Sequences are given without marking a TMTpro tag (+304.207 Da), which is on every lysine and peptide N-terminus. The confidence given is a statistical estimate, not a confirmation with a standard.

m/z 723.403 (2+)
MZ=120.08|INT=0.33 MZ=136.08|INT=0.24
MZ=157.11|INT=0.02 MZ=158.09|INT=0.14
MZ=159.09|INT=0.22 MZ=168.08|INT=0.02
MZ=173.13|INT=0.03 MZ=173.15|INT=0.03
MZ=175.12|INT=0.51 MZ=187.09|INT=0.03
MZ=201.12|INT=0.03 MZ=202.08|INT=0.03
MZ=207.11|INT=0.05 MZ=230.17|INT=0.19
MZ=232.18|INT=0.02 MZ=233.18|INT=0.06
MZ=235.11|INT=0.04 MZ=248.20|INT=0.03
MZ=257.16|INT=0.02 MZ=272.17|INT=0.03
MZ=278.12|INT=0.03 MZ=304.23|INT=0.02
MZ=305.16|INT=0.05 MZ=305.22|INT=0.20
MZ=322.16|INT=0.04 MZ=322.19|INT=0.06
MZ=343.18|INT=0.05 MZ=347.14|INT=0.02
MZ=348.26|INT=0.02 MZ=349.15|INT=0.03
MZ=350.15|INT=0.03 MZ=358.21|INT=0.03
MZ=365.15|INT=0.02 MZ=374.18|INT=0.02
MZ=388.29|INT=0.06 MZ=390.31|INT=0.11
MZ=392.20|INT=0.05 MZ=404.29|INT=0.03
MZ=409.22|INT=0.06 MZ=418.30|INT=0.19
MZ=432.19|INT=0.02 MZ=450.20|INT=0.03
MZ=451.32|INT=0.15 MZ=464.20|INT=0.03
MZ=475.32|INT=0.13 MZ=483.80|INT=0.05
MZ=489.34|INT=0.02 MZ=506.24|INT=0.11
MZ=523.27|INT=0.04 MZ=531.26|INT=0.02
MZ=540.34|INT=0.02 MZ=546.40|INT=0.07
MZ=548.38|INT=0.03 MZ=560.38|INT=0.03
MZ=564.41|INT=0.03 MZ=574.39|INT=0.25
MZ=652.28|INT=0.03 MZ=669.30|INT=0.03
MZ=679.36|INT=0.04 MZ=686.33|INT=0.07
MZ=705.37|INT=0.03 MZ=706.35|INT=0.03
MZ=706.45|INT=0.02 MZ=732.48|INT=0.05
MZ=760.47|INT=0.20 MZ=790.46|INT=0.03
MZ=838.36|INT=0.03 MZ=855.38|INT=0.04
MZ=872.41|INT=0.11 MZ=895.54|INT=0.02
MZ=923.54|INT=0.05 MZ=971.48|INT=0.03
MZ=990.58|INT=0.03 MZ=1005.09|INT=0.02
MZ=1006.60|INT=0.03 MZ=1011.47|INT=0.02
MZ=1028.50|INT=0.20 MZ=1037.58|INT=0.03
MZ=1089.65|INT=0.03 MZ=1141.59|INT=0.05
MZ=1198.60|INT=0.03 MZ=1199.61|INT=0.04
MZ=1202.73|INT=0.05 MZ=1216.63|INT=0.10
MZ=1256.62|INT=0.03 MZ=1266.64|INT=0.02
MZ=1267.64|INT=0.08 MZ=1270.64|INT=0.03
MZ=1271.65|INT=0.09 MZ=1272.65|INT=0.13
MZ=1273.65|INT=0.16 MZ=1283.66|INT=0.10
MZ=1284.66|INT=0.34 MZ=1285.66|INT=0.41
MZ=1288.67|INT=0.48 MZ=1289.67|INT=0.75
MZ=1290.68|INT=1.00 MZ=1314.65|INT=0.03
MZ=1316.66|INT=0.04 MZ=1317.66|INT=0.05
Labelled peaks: 175.12 (y1), 322.19 (y2), 409.22 (y3), 523.27 (y4), 686.33 (y5), 872.41 (y6), 971.48 (y7), 1028.50 (y8), 418.30 (b1), 475.32 (b2), 574.39 (b3), 760.47 (b4), 923.54 (b5), 1037.58 (b6), 157.11 (y1-H2O), 158.09 (y1-NH3), 305.16 (y2-NH3), 392.20 (y3-NH3), 506.24 (y4-NH3), 669.30 (y5-NH3), 855.38 (y6-NH3), 1011.47 (y8-NH3), 390.31 (a1), 546.40 (a3), 732.48 (a4), 895.54 (a5), 343.18 (GVW internal), 347.14 (YNS-H2O internal), 349.15 (NSF internal), 365.15 (YNS internal), 464.20 (WYN internal), 120.08 (imm F), 136.08 (imm Y), 159.09 (imm W), 305.22 (intact tag)
Top candidate: LGVWYNSFR, very high, 99%
Calculated monoisotopic mass: 1444.7788 Da
Share of listed intensity explained: 40%
Bonds covered: 8 of 8
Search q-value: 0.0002
Source protein: Peroxiredoxin-like 2A (Prxl2a, Q9CYH2)
Residues: 145-153
Precursor neutral mass: 1444.791 Da

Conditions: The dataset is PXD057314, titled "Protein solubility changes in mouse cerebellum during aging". The specimen is from Mus musculus. Sample details: run type: fraction series; material: cerebellum; fraction: 42. The enzyme used for digestion was trypsin. Fragmentation: HCD; instrument: Orbitrap Exploris 480.